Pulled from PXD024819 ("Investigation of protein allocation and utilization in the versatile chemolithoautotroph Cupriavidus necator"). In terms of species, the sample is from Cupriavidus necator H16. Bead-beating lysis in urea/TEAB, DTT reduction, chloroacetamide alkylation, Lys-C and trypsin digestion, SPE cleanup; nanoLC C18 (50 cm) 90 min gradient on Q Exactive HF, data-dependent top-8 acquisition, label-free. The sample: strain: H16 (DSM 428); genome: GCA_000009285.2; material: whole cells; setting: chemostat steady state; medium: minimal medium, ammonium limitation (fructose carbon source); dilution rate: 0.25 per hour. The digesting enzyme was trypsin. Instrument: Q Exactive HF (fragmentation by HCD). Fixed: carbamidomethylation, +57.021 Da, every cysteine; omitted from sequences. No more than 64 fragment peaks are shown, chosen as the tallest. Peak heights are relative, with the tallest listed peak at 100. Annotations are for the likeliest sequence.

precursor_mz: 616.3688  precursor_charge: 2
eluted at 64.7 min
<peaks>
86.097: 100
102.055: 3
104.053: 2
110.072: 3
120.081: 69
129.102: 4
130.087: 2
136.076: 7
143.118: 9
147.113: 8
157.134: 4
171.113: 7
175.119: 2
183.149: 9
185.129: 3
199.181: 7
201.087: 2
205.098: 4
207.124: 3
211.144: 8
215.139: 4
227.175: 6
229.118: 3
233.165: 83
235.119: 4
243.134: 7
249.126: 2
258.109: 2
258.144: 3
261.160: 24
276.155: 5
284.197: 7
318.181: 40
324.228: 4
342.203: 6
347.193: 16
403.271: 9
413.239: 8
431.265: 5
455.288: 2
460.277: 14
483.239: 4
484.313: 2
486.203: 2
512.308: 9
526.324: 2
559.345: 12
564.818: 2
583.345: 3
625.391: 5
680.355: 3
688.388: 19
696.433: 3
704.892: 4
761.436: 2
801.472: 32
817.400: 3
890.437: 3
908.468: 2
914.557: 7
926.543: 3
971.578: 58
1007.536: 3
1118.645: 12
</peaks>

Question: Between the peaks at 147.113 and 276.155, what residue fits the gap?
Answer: For a gap of 129.042, the match is glutamate (E), with residue mass 129.043.

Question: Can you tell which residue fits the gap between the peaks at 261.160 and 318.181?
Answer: The distance between the peaks is 57.021, which fits the residue mass of glycine (G), 57.021.

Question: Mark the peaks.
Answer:
- immonium L/I, 86.097
- immonium E, 102.055
- immonium F, 120.081
- y1-H2O, 129.102
- y1-NH3, 130.087
- int. GL-CO, 143.118
- y1, 147.113
- int. IA-CO, 157.134
- int. GL, 171.113
- int. IA, 185.129
- int. LL-CO, 199.181
- int. AE, 201.087
- int. FG, 205.098
- int. LE-CO, 215.139
- int. LL, 227.175
- int. EV, 229.118
- a2, 233.165
- int. LE, 243.134
- y2-H2O, 258.144
- b2, 261.160
- y2, 276.155
- int. GLL, 284.197
- b3, 318.181
- int. LEV, 342.203
- y3, 347.193
- a4, 403.271
- int. GLLE, 413.239
- b4, 431.265
- int. LLEV, 455.288
- y4, 460.277
- y5, 559.345
- y6, 688.388
- y7, 801.472
- y8, 914.557
- y9, 971.578
- y10, 1118.645

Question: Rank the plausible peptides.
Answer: LFGLLEVIAEK
Est. probability: 0.99
Next best: none

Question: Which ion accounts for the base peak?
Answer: The peak at m/z 86.097 is immonium L/I: the immonium ion of leucine or isoleucine.